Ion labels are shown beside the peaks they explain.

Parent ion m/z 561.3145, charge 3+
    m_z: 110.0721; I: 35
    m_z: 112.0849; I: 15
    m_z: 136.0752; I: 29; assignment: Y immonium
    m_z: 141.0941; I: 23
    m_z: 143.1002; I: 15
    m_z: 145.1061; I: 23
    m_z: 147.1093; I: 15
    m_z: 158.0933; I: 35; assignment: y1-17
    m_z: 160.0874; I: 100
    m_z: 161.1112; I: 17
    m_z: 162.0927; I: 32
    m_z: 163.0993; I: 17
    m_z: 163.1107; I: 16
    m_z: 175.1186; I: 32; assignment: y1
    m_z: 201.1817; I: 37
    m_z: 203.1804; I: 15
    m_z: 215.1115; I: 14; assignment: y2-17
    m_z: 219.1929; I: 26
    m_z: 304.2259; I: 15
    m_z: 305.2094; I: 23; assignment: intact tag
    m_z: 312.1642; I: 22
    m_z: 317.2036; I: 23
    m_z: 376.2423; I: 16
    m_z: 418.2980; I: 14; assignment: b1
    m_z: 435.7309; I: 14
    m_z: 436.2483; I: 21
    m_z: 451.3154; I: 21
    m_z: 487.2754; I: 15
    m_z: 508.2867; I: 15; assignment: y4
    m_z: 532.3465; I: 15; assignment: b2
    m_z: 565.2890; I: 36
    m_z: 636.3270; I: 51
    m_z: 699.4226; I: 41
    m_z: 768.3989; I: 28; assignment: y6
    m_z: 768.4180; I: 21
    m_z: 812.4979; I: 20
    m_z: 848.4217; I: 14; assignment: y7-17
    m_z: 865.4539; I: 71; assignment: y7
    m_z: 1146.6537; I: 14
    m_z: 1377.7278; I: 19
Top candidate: [+304.2054]-INERPPYYLGR - secure
Mods: an iTRAQ 8-plex tag on the N-terminus; Formula: C70[13C]7H120N21[15N]O20; Monoisotopic mass: 1680.9254 Da; Mass error: -2.2 ppm; Protein: tRNA-dihydrouridine(47) synthase [NAD(P)(+)]-like (Dus3l, Q91XI1); Neutral mass: 1680.922 Da; Order taken from the database: E3-R4, P6-Y7, Y8-G10

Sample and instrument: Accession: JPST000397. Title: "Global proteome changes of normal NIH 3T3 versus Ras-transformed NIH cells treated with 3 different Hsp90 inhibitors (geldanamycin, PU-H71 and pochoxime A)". Sample: Mus musculus. Recorded for this sample: material: cultured fibroblast cells; time: 24 h treatment; medium: DMEM with 10% fetal bovine serum; mixed in run: normal NIH-3T3 and Ras-transformed NIH-3T3 cells treated with vehicle (DMSO), geldanamycin, PU-H71 or pochoxime A. The proteins were cleaved with trypsin. Instrument of acquisition: TripleTOF 5600.